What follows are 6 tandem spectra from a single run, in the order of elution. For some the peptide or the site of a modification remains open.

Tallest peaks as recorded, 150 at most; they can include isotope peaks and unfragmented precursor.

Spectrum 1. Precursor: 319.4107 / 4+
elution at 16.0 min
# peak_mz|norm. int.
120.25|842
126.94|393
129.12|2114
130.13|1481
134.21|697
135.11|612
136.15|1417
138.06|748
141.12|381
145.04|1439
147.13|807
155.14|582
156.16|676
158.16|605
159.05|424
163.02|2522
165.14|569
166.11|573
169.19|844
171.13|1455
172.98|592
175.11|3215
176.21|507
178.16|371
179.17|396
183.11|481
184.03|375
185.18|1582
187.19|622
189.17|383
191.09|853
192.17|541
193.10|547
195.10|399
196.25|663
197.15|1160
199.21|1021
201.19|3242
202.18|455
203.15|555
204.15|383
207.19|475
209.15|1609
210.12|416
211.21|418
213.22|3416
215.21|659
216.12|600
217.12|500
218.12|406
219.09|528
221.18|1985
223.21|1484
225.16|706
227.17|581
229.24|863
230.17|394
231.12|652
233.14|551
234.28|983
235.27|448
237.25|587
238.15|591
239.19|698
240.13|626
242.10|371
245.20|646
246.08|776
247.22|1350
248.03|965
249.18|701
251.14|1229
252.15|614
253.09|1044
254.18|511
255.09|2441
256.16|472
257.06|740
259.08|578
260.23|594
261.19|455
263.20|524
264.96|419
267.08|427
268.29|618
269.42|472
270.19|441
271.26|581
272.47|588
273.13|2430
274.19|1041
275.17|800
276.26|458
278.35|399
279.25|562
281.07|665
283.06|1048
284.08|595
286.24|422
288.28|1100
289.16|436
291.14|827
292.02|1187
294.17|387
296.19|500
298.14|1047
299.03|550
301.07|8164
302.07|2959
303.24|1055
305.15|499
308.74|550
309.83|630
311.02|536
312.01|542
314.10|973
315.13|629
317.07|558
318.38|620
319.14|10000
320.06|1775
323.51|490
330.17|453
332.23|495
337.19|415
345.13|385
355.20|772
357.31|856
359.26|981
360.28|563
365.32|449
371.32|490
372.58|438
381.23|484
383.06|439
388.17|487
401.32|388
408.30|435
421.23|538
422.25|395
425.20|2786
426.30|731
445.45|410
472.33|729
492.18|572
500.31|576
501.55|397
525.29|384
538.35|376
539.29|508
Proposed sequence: not identified
Neutral mass: 1273.614 Da

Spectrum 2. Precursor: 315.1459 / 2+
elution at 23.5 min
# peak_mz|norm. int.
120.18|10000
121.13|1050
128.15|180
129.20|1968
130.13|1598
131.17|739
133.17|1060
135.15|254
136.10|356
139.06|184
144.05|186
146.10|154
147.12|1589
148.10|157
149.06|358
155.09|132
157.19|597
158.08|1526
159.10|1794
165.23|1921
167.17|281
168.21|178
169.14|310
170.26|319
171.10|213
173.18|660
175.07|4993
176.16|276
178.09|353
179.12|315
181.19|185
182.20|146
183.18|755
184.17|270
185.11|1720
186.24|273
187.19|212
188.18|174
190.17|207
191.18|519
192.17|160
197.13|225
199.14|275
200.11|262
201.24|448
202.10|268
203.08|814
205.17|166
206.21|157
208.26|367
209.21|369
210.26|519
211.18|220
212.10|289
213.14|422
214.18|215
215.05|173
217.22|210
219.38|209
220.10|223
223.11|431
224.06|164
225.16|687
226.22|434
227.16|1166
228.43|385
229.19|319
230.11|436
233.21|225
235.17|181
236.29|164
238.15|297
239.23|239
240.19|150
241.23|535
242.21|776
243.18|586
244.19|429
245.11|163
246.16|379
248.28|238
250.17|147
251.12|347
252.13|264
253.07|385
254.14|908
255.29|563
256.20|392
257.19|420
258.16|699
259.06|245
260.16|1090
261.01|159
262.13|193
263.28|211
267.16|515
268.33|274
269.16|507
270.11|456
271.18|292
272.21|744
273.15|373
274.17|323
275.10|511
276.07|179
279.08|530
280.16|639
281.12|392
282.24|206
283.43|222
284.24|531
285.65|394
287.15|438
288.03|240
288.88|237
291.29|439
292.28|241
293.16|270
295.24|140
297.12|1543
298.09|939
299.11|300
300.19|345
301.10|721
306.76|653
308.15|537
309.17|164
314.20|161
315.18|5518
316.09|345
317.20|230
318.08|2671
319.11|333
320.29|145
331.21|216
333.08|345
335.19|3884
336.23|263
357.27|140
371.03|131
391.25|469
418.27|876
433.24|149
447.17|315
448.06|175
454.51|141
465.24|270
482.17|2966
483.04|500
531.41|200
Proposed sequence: no reliable match
Neutral mass: 628.277 Da

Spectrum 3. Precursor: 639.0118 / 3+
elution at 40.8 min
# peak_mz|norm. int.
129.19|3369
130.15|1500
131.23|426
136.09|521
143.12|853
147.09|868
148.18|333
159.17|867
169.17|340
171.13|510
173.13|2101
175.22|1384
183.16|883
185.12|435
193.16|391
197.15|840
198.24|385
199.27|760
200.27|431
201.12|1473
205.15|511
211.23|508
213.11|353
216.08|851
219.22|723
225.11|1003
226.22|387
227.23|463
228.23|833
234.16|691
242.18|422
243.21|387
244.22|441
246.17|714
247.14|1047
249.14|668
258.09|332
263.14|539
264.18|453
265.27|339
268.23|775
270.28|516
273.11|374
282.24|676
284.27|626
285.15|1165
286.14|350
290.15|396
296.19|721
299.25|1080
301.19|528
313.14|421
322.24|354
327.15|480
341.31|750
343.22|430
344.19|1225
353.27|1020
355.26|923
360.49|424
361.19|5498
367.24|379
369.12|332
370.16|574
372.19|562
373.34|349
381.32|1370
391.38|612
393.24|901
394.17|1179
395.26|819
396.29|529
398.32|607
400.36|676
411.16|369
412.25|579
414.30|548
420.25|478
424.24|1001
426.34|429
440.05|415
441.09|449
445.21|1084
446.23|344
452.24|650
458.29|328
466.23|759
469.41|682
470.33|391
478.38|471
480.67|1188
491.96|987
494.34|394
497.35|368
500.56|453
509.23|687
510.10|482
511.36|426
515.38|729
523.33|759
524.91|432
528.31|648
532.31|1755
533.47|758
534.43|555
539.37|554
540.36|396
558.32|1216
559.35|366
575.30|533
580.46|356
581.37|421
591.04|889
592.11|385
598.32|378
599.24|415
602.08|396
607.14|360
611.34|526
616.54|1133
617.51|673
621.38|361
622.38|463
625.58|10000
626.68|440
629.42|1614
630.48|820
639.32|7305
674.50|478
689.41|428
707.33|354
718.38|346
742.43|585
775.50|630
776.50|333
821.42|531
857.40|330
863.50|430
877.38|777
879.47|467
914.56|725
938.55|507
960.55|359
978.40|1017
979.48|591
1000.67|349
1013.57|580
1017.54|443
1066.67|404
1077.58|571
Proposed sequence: not identified
Neutral mass: 1914.014 Da

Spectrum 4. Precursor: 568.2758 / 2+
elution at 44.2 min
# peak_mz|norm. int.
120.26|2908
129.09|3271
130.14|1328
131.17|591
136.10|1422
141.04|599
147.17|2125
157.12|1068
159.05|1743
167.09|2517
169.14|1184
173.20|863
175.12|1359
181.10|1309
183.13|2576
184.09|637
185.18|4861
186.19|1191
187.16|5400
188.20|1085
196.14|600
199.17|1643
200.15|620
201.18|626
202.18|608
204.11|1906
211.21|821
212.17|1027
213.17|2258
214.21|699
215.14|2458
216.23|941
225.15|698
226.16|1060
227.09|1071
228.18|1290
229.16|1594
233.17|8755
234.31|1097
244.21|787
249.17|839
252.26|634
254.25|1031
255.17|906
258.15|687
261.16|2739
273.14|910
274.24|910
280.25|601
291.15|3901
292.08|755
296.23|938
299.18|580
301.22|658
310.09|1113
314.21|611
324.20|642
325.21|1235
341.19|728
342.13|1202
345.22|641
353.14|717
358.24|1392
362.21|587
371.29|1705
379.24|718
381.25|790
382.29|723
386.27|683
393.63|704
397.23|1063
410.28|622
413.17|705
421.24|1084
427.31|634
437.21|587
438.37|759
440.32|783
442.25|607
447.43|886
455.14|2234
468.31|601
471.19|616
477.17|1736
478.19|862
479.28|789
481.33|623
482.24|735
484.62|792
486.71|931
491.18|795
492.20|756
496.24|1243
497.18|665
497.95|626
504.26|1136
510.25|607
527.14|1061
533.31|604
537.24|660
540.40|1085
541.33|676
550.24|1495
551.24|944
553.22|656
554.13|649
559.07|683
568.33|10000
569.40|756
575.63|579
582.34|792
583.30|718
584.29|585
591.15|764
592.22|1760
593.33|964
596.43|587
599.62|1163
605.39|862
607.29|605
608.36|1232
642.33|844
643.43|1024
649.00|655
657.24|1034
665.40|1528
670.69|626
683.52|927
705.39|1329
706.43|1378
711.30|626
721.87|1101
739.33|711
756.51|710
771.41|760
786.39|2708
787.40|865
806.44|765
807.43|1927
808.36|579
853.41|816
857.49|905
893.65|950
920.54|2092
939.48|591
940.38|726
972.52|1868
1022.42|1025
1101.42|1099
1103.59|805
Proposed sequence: unidentified
Neutral mass: 1134.537 Da

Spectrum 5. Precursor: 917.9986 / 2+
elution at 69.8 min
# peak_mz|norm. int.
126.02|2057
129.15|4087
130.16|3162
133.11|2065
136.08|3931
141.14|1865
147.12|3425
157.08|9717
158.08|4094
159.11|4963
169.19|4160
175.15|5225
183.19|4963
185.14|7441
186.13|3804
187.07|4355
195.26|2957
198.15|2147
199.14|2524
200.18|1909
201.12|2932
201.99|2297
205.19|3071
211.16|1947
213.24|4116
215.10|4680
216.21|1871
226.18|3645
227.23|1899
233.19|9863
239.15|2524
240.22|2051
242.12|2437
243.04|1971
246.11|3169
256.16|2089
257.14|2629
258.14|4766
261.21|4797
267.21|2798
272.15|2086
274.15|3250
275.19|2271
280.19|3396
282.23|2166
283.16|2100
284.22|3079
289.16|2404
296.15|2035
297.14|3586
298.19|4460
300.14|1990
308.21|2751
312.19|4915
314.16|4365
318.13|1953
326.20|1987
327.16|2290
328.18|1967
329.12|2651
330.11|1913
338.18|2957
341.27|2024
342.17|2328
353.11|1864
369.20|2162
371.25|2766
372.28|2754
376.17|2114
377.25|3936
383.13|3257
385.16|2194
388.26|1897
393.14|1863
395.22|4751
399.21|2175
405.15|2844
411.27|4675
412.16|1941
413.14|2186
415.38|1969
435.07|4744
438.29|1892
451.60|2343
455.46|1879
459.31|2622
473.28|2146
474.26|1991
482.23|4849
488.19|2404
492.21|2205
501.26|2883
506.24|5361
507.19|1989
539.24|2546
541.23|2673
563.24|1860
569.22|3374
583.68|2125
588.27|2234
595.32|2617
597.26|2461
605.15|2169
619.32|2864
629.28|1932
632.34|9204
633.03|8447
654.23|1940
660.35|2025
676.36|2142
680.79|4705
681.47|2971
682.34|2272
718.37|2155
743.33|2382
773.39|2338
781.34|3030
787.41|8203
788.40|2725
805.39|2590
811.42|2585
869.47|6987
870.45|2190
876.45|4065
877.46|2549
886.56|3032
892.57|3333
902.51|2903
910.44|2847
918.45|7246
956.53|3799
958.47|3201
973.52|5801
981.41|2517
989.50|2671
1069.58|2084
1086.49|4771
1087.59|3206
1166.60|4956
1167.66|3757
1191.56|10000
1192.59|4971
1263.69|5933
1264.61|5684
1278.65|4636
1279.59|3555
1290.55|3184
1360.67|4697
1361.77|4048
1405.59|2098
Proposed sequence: DVPYPPPLSPAIEAIQK - 98%
Formula: C86H135N19O25
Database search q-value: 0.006
From protein: Prostaglandin reductase 2 (PTGR2, Q8N8N7)
Location: 262-278
Neutral mass: 1833.983 Da
Peak annotations:
Imm-Y: 136.08
y1: 147.12
a2: 187.07
b2: 215.10
y2-H2O: 257.14
a3: 284.22
b3: 312.19
y3: 388.26
y4: 459.31
y5: 588.27
y12++: 632.34
y8: 869.47
y8 isotope: 870.45
y9: 956.53
y10: 1069.58
y11: 1166.60
y11 isotope: 1167.66
y12: 1263.69
y12 isotope: 1264.61
y13: 1360.67
y13 isotope: 1361.77

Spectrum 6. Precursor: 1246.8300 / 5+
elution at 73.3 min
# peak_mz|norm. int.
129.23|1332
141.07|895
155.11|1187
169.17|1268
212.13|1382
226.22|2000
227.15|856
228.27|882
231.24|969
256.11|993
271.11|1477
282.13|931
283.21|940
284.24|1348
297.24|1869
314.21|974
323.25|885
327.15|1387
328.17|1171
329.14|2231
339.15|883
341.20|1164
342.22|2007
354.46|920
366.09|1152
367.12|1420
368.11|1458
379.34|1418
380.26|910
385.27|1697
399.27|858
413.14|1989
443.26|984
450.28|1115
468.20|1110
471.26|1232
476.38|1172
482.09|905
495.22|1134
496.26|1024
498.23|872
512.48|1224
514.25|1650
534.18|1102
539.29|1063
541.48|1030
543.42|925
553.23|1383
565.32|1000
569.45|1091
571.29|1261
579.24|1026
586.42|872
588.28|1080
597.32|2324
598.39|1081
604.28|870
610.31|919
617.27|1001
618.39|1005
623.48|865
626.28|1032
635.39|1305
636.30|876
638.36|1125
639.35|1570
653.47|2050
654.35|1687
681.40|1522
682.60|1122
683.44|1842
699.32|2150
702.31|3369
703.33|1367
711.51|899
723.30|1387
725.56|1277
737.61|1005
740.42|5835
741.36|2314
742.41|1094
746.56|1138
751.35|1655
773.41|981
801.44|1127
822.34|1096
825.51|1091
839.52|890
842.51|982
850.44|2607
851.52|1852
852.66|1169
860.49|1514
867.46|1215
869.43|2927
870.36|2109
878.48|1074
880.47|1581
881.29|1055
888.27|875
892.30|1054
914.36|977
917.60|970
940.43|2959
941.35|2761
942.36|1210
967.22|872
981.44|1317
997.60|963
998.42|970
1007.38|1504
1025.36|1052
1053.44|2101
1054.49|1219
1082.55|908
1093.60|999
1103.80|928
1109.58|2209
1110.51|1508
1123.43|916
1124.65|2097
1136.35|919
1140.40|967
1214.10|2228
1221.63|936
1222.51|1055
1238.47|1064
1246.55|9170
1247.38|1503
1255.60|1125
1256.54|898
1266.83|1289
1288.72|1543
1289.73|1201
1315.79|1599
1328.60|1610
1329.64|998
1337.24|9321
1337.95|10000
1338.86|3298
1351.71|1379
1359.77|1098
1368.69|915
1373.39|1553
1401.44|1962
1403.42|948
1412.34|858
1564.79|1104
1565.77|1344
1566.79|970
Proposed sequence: unidentified
Neutral mass: 6229.114 Da

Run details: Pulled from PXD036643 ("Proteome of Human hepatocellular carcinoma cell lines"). The origin of the sample is Homo sapiens. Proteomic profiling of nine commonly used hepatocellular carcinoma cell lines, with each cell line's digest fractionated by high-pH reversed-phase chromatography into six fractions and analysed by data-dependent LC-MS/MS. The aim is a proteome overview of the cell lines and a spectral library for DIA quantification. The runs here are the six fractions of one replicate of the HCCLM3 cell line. Experimental condition: run type: fraction series; strain: HCCLM3; material: cultured cells; health: hepatocellular carcinoma; medium: DMEM with 10% fetal bovine serum; extract: whole-cell lysate tryptic peptides, high-pH reversed-phase fractionated; fraction: 5. Protease for the digest: trypsin. Spectra were acquired by HCD fragmentation; the instrument was Q Exactive HF. MS2 resolution: low (0.5 m/z tolerance).